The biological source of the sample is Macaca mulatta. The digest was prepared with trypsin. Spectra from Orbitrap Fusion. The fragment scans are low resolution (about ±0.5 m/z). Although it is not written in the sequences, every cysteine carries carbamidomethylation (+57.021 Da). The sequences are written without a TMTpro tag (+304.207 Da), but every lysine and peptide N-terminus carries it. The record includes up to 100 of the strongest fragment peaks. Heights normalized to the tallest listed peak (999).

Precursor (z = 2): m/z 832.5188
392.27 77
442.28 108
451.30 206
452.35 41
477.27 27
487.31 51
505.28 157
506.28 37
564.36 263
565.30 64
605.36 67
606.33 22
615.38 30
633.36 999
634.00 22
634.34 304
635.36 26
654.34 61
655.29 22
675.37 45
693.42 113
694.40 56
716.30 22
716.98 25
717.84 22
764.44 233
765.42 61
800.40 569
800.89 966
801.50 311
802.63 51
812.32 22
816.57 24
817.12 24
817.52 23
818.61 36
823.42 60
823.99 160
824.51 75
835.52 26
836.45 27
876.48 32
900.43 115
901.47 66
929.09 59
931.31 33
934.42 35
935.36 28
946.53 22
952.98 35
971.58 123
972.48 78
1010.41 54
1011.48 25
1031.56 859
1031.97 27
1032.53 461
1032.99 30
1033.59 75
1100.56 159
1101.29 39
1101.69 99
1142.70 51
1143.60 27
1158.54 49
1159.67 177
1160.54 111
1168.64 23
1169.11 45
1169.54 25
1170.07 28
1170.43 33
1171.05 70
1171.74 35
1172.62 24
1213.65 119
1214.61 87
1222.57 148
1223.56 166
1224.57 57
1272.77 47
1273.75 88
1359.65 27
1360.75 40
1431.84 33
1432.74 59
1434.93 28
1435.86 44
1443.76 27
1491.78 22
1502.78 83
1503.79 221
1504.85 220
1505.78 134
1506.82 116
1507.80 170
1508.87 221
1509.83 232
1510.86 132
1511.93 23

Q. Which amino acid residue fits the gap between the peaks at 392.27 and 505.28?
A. gap=113.01; residue=leucine or isoleucine (L/I); residue mass=113.08

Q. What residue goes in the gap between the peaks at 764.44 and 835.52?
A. Gap of 71.08 observed, consistent with residue mass 71.04 for alanine (A).

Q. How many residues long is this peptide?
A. It has 10 residues.

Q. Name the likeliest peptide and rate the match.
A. SLQPVAAELK 0.99

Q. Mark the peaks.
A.
m/z 451.30: y(1)
m/z 564.36: y(2)
m/z 693.42: y(3)
m/z 764.44: y(4)
m/z 835.52: y(5)
m/z 1031.56: y(7)
m/z 1159.67: y(8)
m/z 1272.77: y(9)
m/z 392.27: b(1)
m/z 505.28: b(2)
m/z 633.36: b(3)
m/z 900.43: b(6)
m/z 971.58: b(7)
m/z 1100.56: b(8)
m/z 1213.65: b(9)
m/z 675.37: y(3)-H2O
m/z 1142.70: y(8)-NH3
m/z 487.31: b(2)-H2O
m/z 615.38: b(3)-H2O
m/z 477.27: a(2)
m/z 605.36: a(3)
m/z 452.35: y(1) isotope
m/z 506.28: b(2) isotope
m/z 565.30: y(2) isotope
m/z 694.40: y(3) isotope
m/z 765.42: y(4) isotope
m/z 901.47: b(6) isotope
m/z 972.48: b(7) isotope
m/z 1143.60: y(8)-NH3 isotope
m/z 1160.54: y(8) isotope
m/z 1214.61: b(9) isotope

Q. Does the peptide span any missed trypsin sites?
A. Zero missed sites.

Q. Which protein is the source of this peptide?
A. Phosphoglycerate kinase (EGK_14994, G7MPJ6), residues 77 to 86; it is shared, with other genes numbering 1.